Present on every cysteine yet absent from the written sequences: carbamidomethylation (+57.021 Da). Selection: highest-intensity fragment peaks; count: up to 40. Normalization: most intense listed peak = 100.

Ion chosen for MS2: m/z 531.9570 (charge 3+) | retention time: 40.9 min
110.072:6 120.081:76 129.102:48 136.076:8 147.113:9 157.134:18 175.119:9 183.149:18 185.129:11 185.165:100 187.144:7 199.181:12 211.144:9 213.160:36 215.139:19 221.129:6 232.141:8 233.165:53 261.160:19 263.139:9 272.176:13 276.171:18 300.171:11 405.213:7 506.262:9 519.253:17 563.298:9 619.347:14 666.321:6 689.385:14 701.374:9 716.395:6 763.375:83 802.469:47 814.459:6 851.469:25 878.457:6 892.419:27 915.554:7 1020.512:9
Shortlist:
1. VILTFKEPFGTEGR (prob. 0.99)
Mods: none
Formula: C74H116N18O21
Mass error: -4.4 ppm
Explained intensity: 53%
Source protein: Glucose-6-phosphate 1-dehydrogenase (G6PD, P11413)
Precursor neutral mass: 1592.849 Da
Order not fixed by the main ion series: V1-I2, L3-F5, G10-E12
Interpreted peaks:
ion	m/z
y1 +R	175.12
y2 +G	232.14
y5 +GTE	519.25
y6 +F	666.32
y7 +P	763.38
y8 +E	892.42
y9 +K	1020.51
b2 +VI	213.16
b13-H2O^2+	701.37
a2	185.17
internal LT-CO	187.14
internal LT	215.14
internal FK	276.17
internal FKE	405.21
internal TFKE	506.26
imm F	120.08

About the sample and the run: The sample was obtained from Homo sapiens. The sample: clinical group: histologically normal; time: adult; material: B cells; extract: basic reversed-phase peptide fractionation; method: basic reversed-phase fractionation, LTQ Orbitrap Velos; fraction: 17. Frag. method: HCD.